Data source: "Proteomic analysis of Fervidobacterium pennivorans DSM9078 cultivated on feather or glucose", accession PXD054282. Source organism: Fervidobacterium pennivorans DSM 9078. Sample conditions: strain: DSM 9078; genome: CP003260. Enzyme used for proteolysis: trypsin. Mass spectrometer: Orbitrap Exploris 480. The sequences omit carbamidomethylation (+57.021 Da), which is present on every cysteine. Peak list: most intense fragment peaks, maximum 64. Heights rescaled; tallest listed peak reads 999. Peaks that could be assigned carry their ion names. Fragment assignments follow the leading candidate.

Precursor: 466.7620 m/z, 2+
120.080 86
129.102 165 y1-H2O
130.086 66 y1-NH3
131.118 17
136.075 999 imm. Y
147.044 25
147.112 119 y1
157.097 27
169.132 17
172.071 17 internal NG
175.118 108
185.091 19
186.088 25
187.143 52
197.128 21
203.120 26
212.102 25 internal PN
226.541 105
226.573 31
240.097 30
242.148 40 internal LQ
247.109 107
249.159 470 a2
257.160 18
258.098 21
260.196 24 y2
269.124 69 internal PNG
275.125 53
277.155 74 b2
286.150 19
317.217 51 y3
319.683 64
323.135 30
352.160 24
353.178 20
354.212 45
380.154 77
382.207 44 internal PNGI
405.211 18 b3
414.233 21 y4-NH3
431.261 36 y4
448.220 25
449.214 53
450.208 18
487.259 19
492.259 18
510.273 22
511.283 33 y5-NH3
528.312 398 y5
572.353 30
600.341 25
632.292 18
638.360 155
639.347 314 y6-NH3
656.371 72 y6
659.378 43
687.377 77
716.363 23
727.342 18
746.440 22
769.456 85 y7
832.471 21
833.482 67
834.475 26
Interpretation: YLQPNGIK (high, 99%)
Formula: C43H69N11O12
Theoretical neutral mass: 931.5127 Da
Error: -3.5 ppm
Bonds covered: 7 of 7
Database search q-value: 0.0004
Protein: Signal peptidase I (Ferpe_0928, H9UBZ6)
Protein's organism: Fervidobacterium pennivorans
Neutral mass: 931.509 Da
Order not fixed by the main ion series: none